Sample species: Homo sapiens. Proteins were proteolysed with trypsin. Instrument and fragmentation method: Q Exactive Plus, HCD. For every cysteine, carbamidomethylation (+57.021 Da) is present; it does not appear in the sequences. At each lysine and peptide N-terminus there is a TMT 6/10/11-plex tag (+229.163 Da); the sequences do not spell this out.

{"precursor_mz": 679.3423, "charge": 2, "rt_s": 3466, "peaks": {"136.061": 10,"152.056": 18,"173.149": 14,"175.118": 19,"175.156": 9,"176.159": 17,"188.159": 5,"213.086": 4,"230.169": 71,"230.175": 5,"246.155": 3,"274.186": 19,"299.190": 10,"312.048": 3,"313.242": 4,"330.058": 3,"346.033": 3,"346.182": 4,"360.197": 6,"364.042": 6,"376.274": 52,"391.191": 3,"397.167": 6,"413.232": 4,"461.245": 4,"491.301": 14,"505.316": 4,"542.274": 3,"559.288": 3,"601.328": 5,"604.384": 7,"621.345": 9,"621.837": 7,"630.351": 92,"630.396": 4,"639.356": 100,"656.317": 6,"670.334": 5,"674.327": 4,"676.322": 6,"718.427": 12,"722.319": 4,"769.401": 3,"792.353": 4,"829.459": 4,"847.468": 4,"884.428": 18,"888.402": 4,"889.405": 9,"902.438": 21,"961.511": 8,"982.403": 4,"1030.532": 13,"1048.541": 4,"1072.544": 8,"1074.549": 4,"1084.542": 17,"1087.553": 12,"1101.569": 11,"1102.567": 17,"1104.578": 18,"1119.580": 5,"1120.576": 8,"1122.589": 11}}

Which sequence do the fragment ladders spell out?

Since the precursor at m/z 679.3423 has charge 2+, its neutral mass is 1356.670 Da.

y ladder as read from the C-terminus, with water plus a proton (19.018) as the base:
y1 376.274: +357.256 = K(+229.16)
y2 491.301: +115.027 = D
y3 604.384: +113.083 = L/I
y4 718.427: +114.043 = N
y5 847.468: +129.041 = E
y6 961.511: +114.043 = N
From the last y ion to the intact peptide (MH+): 396.17 = S(+79.97) with the terminal +229.16

b ladder, starting at 1.007 for a proton, read from the N-terminus:
b1 397.167: +396.160 = S(+79.97) with the terminal +229.16
b? 982.403: +585.236 = a stretch of undetermined residues
MH+ less water exceeds the last b ion by 357.26, corresponding to K(+229.16)

Calculated mass 1356.669 Da; matched peptide S(ph)NENLDK. The mass differences alone cannot distinguish L from I.

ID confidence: 0.99
Labelled peaks: 230.169: tag ion, 376.274: y1, 397.167: b1, 413.232: b2-H3PO4, 491.301: y2, 542.274: b3-H3PO4, 604.384: y3, 630.351: precursor-H3PO4(2+), 656.317: b4-H3PO4, 670.334: precursor-H2O(2+), 718.427: y4, 769.401: b5-H3PO4, 829.459: y5-H2O, 847.468: y5, 884.428: b6-H3PO4, 961.511: y6, 982.403: b6